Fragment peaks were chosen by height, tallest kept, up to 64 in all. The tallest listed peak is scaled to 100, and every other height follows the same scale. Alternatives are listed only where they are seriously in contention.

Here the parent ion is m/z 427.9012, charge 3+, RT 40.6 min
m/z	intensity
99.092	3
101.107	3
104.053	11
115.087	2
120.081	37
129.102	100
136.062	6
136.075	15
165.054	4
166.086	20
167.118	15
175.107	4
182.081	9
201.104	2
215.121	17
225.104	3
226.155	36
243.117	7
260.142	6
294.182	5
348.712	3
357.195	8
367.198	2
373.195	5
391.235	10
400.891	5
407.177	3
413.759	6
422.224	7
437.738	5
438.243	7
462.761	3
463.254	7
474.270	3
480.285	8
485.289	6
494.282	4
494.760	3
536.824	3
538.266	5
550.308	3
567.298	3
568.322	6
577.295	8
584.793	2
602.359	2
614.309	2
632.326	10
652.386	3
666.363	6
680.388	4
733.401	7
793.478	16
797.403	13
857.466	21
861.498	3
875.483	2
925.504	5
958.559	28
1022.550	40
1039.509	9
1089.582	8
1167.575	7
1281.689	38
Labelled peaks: 101.107 = a1; 104.053 = imm. M; 120.081 = imm. F; 166.086 = y1; 243.117 = b2-NH3; 260.142 = b2; 294.182 = y2; 357.195 = b3; 391.235 = y3; 407.177 = internal MKM(ox); 422.224 = precursor-NH3 3+; 463.254 = y7 2+; 474.270 = y4-CH4SO; 485.289 = b4; 494.760 = b8 2+; 538.266 = y4; 577.295 = y9 2+; 632.326 = internal PKMKM(ox); 666.363 = y5; 733.401 = y6-CH4SO; 797.403 = y6; 861.498 = y7-CH4SO; 925.504 = y7; 958.559 = y8-CH4SO; 1022.550 = y8; 1281.689 = precursor
Assignment: KMPKMKM(ox)PKF
Match probability: 99%
Chemical formula: C58H100N14O12S3; Precursor mass error: +0.8 ppm; Intensity explained: 46%

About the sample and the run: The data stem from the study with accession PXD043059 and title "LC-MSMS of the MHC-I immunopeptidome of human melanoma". Organism of origin: Homo sapiens. Sample details: extract: MHC class I immunoprecipitated peptides. Note that the peptides were measured with no protease digestion. Spectra from orbitrap.